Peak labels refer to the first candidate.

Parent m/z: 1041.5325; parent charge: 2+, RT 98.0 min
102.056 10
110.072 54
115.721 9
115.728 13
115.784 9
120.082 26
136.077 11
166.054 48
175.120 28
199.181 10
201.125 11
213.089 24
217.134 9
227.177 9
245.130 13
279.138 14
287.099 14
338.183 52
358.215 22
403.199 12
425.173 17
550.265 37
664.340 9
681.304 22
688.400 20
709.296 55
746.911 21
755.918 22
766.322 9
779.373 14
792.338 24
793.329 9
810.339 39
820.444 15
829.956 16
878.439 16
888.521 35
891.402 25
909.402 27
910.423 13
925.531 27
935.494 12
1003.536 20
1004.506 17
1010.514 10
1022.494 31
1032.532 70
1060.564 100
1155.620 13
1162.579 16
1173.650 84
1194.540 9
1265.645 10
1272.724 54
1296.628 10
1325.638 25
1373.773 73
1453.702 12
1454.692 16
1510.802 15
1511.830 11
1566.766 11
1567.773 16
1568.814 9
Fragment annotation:
175.120	y1 +R
688.400	y6
888.521	y8 +TV
1003.536	y9 +D
1060.564	y10 +G
1173.650	y11 +I
1272.724	y12 +V
1373.773	y13 +T
1510.802	y14 +H
755.918	y14 2+
935.494	y17 2+ +PDF
213.089	b2 +(pyro)-QT
425.173	b4 +PD
709.296	b6 +FH
810.339	b7 +T
909.402	b8 +V
1022.494	b9 +I
1194.540	b11 +GD
1155.620	y11-H2O
746.911	y14-H2O 2+
820.444	y15-H2O 2+
878.439	y16-NH3 2+
792.338	b7-H2O
793.329	b7-NH3
891.402	b8-H2O
681.304	a6
1032.532	prec-H2O 2+
199.181	internal LL-CO
201.125	internal TV
227.177	internal LL
338.183	internal HTV
102.056	E immonium
110.072	H immonium
120.082	F immonium
Putative peptide: (pyro)-QTPDFHTVIGDTVTGLLER (prob. 99%)
Theoretical neutral mass: 2081.0429 Da
Precursor error: +3.6 ppm
Bonds covered: 11 of 18
Protein match: Nucleolar protein 11 (NOL11, Q9H8H0)
Location: 425-443
Taxon: Homo sapiens
Residues whose order the peaks leave open: Q1-T2, P3-D4, T12-V13, T14-E18

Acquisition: Sample species: Homo sapiens. Sample conditions: strain: SNU-16; material: cells; health: stomach cancer; fraction: fraction 6. The proteins had been digested by trypsin. Peptides were fragmented with HCD and the spectra were recorded on Q Exactive.